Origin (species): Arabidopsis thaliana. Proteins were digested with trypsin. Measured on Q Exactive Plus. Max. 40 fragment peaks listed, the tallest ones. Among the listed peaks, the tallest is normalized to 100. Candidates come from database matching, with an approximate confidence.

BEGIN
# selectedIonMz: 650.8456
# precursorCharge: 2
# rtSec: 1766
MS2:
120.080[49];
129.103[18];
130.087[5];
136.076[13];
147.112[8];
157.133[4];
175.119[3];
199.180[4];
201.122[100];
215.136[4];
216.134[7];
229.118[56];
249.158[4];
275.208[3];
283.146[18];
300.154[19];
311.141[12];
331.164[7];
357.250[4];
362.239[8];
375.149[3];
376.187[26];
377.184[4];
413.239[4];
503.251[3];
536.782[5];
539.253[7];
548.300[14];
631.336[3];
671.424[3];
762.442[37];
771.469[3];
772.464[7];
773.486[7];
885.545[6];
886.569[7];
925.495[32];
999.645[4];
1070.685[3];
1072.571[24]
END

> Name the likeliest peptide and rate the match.
DIFYITGESKK, 0.99

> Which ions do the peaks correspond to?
[(120.080, "imm F"), (129.103, "y1-18"), (130.087, "y1-17"), (136.076, "imm Y"), (147.112, "y1"), (201.122, "a2"), (216.134, "int. SK"), (229.118, "b2"), (275.208, "y2"), (283.146, "int. FY-28"), (311.141, "int. FY"), (362.239, "y3"), (375.149, "int. TGES"), (376.187, "b3"), (536.782, "y9^2"), (539.253, "b4"), (548.300, "y5"), (631.336, "y6-18"), (762.442, "y7"), (925.495, "y8"), (1072.571, "y9")]

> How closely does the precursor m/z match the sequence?
A theoretical m/z of 650.8428 puts the error at +4.3 ppm.